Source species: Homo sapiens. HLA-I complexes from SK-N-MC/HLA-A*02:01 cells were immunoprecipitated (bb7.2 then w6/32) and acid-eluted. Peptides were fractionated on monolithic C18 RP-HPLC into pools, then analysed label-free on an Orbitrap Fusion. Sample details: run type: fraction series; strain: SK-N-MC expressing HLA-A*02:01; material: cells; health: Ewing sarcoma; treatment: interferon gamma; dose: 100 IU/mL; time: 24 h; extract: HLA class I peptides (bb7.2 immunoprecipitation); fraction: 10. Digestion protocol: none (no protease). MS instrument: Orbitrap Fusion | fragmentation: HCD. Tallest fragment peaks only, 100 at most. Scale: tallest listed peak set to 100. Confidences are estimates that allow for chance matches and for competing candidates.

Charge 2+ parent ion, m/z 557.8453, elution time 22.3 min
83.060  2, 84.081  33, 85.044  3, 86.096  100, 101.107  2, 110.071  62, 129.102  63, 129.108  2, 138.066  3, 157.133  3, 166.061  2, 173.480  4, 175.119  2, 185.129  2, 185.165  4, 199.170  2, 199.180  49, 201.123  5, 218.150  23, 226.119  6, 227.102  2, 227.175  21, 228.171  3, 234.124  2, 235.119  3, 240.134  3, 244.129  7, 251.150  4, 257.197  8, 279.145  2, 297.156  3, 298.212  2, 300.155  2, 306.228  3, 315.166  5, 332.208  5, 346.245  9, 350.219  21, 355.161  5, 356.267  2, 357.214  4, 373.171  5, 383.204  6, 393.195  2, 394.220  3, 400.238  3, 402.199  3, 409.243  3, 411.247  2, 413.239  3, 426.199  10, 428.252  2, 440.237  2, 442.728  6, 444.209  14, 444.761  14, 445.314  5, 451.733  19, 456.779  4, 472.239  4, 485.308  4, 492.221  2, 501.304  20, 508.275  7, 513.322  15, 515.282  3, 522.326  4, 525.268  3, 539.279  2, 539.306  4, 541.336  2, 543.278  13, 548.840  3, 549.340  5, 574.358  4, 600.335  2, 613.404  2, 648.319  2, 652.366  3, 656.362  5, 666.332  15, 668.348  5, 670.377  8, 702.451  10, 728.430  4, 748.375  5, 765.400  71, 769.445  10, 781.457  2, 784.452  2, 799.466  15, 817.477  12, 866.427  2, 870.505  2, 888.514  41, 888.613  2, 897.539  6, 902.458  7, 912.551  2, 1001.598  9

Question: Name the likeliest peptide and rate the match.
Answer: ILADKEVKKA (prob. 0.99)

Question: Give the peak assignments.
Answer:
y2+	218.150
y3+	346.245
y4+	445.314
y5+	574.358
y6+	702.451
y7+	817.477
y7++	409.243
y8+	888.514
y8++	444.761
y9+	1001.598
y9++	501.304
b2+	227.175
b3+	298.212
b4+	413.239
b5+	541.336
b6+	670.377
b7+	769.445
b8+	897.539
b9++	513.322
y2-NH3+	201.123
y7-H2O+	799.466
y7-H2O++	400.238
y8-H2O+	870.505
b6-H2O+	652.366
a2+	199.180
precursor-H2O++	548.840
int LA-CO	157.133
int LA	185.129
int VK	228.171
int DK	244.129
int KK	257.197
int LAD	300.155
int ADK	315.166
int DKE-H2O	355.161
int VKK	356.267
int KEV	357.214
int DKE	373.171
int LADK	428.252
int ADKE	444.209
int DKEV	472.239
int KEVK	485.308
K-NH3 immonium	84.081
L/I immonium	86.096
K immonium	101.107
Another precursor seems to contribute: VLHPEQHRV, 2+, precursor 557.81. Ions: b3+ 350.219, y3+ 411.247, y4+ 539.306, y5+ 668.348, y6+ 765.400, y7+ 902.458